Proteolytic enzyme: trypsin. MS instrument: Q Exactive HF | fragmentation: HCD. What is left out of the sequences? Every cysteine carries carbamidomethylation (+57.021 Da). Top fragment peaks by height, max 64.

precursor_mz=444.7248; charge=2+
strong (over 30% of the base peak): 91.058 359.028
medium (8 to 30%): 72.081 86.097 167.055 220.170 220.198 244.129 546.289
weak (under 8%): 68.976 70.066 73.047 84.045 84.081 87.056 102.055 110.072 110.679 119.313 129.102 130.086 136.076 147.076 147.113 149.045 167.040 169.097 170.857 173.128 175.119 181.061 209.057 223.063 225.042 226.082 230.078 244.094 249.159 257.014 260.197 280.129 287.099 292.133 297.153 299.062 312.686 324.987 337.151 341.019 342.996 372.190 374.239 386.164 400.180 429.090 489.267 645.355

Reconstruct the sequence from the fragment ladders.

The precursor's neutral mass is 887.435 Da, given m/z 444.7248 and charge 2+.

Start at 19.018 (water plus a proton) and follow the y series from the C-terminus:
y1 147.113: +128.095 = K
y2 260.197: +113.084 = L/I
y3 374.239: +114.042 = N
y4 489.267: +115.028 = D
y5 546.289: +57.022 = G
y6 645.355: +99.066 = V
What is left from the last y ion to MH+: 243.09 = a gap that could be D + Q, or E + N, or G + W

b-ion ladder, read starting at the N-terminus, from a single proton (1.007):
b2 244.094: +243.087 = a gap that could be D + Q, or E + N, or G + W
b ion 400.180: +156.086 = a gap that could be R, or G + V

Putting the steps together: [243.087 Da]VGDNLK. This is not a full sequence. L = Leu or Ile.

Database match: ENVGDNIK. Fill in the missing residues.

EN accounts for the 243.087 gap (calc. 243.086).
The peptide's calculated mass is 887.435 Da.

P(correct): 99%
Fragment annotation: {"imm V": 72.081, "imm E-H2O": 84.045, "imm K-NH3": 84.081, "imm L/I": 86.097, "imm N": 87.056, "a1": 102.055, "y1-H2O": 129.102, "y1-NH3": 130.086, "y1": 147.113, "b2-H2O": 226.082, "b2": 244.094, "y2": 260.197, "a4": 372.190, "y3": 374.239, "b4": 400.180, "y4": 489.267, "y5": 546.289, "y6": 645.355}